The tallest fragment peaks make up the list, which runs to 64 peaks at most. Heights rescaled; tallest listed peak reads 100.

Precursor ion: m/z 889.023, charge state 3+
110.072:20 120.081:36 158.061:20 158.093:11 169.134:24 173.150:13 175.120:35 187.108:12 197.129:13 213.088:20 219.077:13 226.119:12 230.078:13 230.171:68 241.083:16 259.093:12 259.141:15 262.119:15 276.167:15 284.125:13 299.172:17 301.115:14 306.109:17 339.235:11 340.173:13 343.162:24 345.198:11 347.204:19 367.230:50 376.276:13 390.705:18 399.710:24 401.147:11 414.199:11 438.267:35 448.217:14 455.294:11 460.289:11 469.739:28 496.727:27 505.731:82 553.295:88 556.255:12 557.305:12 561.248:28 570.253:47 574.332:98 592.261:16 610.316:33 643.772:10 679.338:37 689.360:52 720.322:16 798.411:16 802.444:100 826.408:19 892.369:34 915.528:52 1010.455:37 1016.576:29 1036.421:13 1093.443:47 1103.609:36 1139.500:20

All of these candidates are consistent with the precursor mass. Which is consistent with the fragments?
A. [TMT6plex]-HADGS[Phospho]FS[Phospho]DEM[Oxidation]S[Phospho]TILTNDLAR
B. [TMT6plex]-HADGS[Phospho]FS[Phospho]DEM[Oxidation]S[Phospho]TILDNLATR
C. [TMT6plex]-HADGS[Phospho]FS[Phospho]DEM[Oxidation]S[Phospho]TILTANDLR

(B)
Matched b and y ions by option: 9 for A, 13 for B and 10 for C.

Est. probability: 90%
Peak identities:
110.072  immonium H
120.081  immonium F
158.093  y1-NH3
175.120  y1
230.078  int(DN)
230.171  intact tag
259.141  y2-NH3
276.167  y2
299.172  int(NLA)
339.235  a1
340.173  b5-H3PO4++
343.162  int(LDN)
347.204  y3
367.230  b1
414.199  int(DNLA)
438.267  b2
460.289  y4
553.295  b3
557.305  y5-NH3
574.332  y5
610.316  b4
679.338  b5-H3PO4
689.360  y6
802.444  y7
826.408  b6-H3PO4
915.528  y8
1016.576  y9